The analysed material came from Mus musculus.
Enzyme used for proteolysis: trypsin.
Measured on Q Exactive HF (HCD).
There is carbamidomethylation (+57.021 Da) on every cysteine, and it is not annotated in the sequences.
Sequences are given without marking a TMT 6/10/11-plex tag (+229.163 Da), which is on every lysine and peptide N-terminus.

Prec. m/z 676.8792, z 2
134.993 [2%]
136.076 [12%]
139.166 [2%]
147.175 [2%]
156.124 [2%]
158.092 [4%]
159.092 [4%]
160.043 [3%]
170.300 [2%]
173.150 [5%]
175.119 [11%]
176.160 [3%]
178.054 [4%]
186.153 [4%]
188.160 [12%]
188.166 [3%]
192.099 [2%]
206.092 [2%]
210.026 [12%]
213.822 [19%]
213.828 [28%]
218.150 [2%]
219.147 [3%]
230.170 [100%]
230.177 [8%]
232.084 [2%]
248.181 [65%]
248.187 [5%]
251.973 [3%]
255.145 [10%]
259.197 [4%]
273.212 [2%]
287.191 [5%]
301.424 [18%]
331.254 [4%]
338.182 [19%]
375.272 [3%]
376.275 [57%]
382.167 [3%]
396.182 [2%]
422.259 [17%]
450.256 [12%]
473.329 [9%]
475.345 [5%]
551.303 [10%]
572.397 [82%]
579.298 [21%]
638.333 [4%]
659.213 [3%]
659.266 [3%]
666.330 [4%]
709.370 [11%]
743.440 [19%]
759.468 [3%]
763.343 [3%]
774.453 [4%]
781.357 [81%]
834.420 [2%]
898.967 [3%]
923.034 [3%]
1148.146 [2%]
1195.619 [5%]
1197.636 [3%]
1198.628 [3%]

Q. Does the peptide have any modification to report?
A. The answer is no.

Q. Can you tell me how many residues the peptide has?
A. Its length is 8 residues.

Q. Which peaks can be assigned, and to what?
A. 376.275 y1, 475.345 y2, 572.397 y3, 774.453 y5, 287.191 b1, 450.256 b2, 579.298 b3, 666.330 b4, 781.357 b5, 763.343 b5-H2O, 259.197 a1, 422.259 a2, 551.303 a3, 638.333 a4, 136.076 Y immonium, 230.170 intact tag

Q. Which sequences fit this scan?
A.
1. GYESDPVK	99%

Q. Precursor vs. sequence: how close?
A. Theoretical m/z = 676.8767, thus error = +3.6 ppm.

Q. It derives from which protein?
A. DNA topoisomerase 2-beta (Top2b, Q64511), residues 1090 to 1097.

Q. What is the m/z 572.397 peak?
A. The ion y3 accounts for m/z 572.397: the last 3 residues (PVK), charge 1+.